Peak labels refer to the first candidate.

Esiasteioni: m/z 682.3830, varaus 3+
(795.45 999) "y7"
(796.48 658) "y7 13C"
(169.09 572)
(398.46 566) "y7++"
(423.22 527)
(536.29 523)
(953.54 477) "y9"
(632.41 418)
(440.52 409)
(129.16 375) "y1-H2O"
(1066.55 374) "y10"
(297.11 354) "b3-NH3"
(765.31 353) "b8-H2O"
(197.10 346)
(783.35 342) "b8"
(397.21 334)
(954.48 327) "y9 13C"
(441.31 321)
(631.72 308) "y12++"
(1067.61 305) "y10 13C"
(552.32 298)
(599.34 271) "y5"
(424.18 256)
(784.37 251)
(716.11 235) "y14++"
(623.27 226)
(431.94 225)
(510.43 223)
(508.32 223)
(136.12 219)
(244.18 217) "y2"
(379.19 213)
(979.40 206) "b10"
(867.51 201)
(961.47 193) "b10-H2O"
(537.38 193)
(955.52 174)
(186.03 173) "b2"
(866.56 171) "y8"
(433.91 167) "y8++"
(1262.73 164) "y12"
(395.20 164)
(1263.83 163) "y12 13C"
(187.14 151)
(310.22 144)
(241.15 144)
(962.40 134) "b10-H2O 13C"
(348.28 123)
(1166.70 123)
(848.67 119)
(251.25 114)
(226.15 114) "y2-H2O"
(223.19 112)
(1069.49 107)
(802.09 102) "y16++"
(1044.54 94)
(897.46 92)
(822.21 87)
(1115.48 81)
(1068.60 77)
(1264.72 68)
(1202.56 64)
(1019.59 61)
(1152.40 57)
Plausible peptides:
1. QGQETAPAPVLSAPVLNKPK (0.99)
PTMs: none | Calculated monoisotopic mass: 2044.1317 Da | Matched intensity: 49% | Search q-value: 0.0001 | Measured neutral mass: 2044.127 Da

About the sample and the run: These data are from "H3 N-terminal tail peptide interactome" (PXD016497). Sample origin: Xenopus laevis. The digesting enzyme was trypsin. Run on Orbitrap Fusion, fragmented with HCD. Fragment m/z values are accurate only to about 0.5.